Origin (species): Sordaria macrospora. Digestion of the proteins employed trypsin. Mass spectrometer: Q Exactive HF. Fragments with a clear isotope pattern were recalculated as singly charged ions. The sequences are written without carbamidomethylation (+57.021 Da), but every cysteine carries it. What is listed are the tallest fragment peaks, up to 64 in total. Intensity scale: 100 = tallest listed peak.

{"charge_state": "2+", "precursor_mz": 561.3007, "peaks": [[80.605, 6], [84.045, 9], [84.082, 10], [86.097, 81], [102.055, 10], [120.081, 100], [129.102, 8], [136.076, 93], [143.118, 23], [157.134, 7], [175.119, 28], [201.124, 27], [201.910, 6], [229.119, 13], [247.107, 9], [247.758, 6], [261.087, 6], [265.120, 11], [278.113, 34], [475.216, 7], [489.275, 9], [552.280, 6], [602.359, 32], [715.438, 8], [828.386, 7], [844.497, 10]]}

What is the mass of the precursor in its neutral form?
It is 1120.587 Da, since (m/z − 1.00728) × 2 gives that value.

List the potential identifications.
YNEILSNLR [near certain]

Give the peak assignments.
y1 (175.119) | y4 (489.275) | y5 (602.359) | y6 (715.438) | y7 (844.497) | b2 (278.113) | b2-17 (261.087) | int LS (201.124) | immonium E-18 (84.045) | immonium L/I (86.097) | immonium E (102.055) | immonium Y (136.076)

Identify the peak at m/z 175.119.
Peak m/z 175.119 -> y1: the last residue (R), charge 1+.